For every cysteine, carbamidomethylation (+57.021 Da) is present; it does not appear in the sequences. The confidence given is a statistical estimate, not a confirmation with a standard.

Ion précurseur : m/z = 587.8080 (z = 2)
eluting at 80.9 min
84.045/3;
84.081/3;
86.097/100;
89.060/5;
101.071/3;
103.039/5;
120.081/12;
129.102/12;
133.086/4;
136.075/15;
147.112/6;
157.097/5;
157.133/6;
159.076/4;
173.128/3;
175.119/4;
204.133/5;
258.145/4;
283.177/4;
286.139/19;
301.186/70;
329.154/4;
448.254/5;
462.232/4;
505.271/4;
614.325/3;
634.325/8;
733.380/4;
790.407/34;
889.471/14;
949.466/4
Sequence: GDIVGVEGFPGK
Estimated probability: 99%
Calculated monoisotopic mass: 1173.6030 Da
Precursor mass error: -1.3 ppm
Share of listed intensity explained: 81%
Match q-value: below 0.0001
Organism: Chlamydomonas reinhardtii
Order not shown by the fragments: G1-I3, V6-E7
Fragment annotation:
147.112: y1
204.133: y2
301.186: y3
448.254: y4
505.271: y5
733.380: y7
790.407: y8
889.471: y9
286.139: b3
129.102: y1-H2O
283.177: y3-H2O
258.145: a3
157.097: int. VG
84.045: immonium E-H2O
84.081: immonium K-NH3
86.097: immonium L/I
120.081: immonium F

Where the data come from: The sample comes from Chlamydomonas reinhardtii. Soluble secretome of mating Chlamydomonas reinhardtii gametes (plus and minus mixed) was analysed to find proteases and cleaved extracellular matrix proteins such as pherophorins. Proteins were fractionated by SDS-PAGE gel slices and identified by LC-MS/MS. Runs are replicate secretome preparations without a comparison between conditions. Sample conditions: material: soluble secretome of mating gametes; extract: SDS-PAGE gel slice, tryptic digest. Digestion: trypsin. Run on Orbitrap Fusion.